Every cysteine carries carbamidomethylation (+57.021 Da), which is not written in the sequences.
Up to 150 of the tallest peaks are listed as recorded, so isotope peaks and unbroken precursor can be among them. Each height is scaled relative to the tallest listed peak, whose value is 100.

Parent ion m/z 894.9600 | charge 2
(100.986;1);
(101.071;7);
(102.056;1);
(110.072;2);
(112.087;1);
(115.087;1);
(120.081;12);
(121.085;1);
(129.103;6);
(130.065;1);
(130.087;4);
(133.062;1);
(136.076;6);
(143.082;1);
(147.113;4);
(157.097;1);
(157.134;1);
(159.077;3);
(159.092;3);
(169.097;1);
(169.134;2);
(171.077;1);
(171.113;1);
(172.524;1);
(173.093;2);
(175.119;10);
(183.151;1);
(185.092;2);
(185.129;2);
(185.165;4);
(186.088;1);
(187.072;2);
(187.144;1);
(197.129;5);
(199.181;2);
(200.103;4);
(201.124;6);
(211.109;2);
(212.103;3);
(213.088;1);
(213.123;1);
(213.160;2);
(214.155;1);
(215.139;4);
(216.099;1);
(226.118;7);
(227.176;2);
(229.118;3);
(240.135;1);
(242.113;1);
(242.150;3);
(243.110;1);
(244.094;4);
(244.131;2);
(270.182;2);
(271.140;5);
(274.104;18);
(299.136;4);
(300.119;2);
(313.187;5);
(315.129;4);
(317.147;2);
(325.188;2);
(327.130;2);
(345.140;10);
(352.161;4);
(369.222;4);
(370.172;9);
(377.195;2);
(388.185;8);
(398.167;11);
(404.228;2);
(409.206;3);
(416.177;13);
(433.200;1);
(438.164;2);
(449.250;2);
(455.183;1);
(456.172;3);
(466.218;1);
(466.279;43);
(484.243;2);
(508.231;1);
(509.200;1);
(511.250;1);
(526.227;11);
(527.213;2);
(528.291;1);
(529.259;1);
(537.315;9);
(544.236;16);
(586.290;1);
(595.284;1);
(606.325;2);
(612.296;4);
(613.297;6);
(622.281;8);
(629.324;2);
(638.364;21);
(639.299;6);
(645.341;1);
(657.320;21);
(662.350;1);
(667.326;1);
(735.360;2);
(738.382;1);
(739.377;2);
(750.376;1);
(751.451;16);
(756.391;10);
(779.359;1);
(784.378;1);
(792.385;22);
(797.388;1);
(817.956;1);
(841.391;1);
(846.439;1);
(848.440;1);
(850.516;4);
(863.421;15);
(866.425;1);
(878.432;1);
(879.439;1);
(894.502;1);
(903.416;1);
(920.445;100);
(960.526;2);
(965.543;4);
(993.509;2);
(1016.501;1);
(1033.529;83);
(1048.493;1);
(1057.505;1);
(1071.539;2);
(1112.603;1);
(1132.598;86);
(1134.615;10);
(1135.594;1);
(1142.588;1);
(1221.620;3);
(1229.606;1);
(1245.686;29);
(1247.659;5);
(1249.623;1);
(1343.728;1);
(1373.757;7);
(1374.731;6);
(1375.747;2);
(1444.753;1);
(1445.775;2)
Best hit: TGDAAQIVIGAGINMAMR - 0.99
Modifications: none | Chemical formula: C74H129N23O24S2 | Theoretical neutral mass: 1787.9022 Da | Mass error: +1.8 ppm | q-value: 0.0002 | From protein: Bifunctional ligase/repressor BirA (birA, P06709) | Precursor neutral mass: 1787.905 Da | Order not shown by the fragments: T1-G2, A16-M17
Explained peaks: y1 +R at 175.12 | y3 +AM at 377.20 | y4 +M at 508.23 | y5 +N at 622.28 | y6 +I at 735.36 | y7 +G at 792.39 | y8 +A at 863.42 | y9 +G at 920.45 | y10 +I at 1033.53 | y11 +V at 1132.60 | y12 +I at 1245.69 | b2 +TG at 159.08 | b3 +D at 274.10 | b4 +A at 345.14 | b5 +A at 416.18 | b6 +Q at 544.24 | b7 +I at 657.32 | b8 +V at 756.39 | y9-NH3 at 903.42 | y10-NH3 at 1016.50 | b4-H2O at 327.13 | b5-H2O at 398.17 | b6-H2O at 526.23 | b6-NH3 at 527.21 | b8-H2O at 738.38 | a4 at 317.15 | a5 at 388.19 | a7 at 629.32 | int. AA-CO at 115.09 | int. AA at 143.08 | int. IG at 171.11 | int. IV-CO at 185.17 | int. GAG at 186.09 | int. DA at 187.07 | int. AQ at 200.10 | int. IV at 213.16 | int. QI-CO at 214.16 | int. QI at 242.15 | int. GDA at 244.09 | int. VIG at 270.18 | int. AAQ at 271.14 | int. AQI at 313.19 | int. GDAA at 315.13 | imm. Q at 101.07 | imm. R-NH3 at 112.09

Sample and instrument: Material from Trypanosoma brucei was analysed. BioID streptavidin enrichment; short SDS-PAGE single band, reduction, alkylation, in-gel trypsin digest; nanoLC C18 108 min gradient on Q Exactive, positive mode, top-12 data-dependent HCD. Conditions of this sample: material: cells; time: bloodstream form. Digestion enzyme: trypsin. Source instrument: Q Exactive. Fragments with a clear isotope pattern were recalculated as singly charged ions.